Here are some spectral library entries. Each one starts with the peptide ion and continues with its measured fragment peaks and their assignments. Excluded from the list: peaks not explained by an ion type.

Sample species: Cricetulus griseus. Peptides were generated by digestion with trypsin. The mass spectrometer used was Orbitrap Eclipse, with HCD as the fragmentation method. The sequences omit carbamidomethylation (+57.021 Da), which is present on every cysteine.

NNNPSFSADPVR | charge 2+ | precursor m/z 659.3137
* 175.118:7 [y1]
* 185.091:4 [internal PS]
* 197.128:7 [internal PV]
* 211.080:4 [b2-H2O]
* 212.066:22 [b2-NH3]
* 212.102:4 [internal NP]
* 229.093:51 [b2]
* 326.108:13 [b3-NH3]
* 343.135:15 [b3]
* 371.239:52 [y3]
* 486.270:5 [y4]
* 488.247:13 [y9(2+)]
* 510.188:4 [b5-NH3]
* 557.304:7 [y5]
* 605.254:5 [internal PSFSAD]
* 644.334:26 [y6]
* 791.402:19 [y7]
* 878.434:16 [y8]
* 957.472:6 [y9-H2O]
* 958.455:4 [y9-NH3]
* 975.485:100 [y9]
* 1089.525:18 [y10]
Reliability: confident

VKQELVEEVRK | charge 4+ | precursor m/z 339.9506
* 147.113:41 [y1]
* 211.144:25 [b2-NH3]
* 266.163:13 [y4(2+)]
* 303.214:18 [y2]
* 321.683:73 [y5-H2O(2+)]
* 330.689:18 [y5(2+)]
* 380.221:55 [y6(2+)]
* 386.204:21 [internal KQE]
* 402.283:36 [y3]
* 419.911:29 [y10(3+)]
* 485.268:15 [b4]
* 499.290:28 [internal KQEL]
* 531.324:70 [y4]
* 556.308:16 [y9-H2O(2+)]
* 580.338:19 [b5-H2O]
* 642.355:30 [y5-H2O]
* 660.364:100 [y5]
* 759.440:14 [y6]
Reliability: confident

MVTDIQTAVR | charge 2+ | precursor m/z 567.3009
* 143.118:8 [internal AV-CO]
* 171.113:9 [internal AV]
* 173.128:5 [internal VT-CO]
* 175.119:10 [y1]
* 201.124:3 [internal VT]
* 203.121:100 [a2]
* 217.084:5 [internal TD]
* 231.116:33 [b2]
* 332.163:4 [b3]
* 446.271:12 [y4]
* 447.193:5 [b4]
* 574.329:21 [y5]
* 687.414:18 [y6]
* 802.434:21 [y7]
* 903.487:96 [y8]
Reliability: confident

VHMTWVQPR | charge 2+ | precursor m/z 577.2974
* 175.119:12 [y1]
* 209.139:16 [a2]
* 233.094:6 [internal MT]
* 237.134:82 [b2]
* 255.145:7 [y2-NH3]
* 269.106:14 [internal HM]
* 272.170:7 [y2]
* 368.173:18 [b3]
* 400.230:4 [y3]
* 499.300:8 [y4]
* 518.762:6 [y8-H2O(2+)]
* 519.256:6 [y8-NH3(2+)]
* 527.765:33 [y8(2+)]
* 685.377:17 [y5]
* 786.423:52 [y6]
* 917.464:100 [y7]
Reliability: confident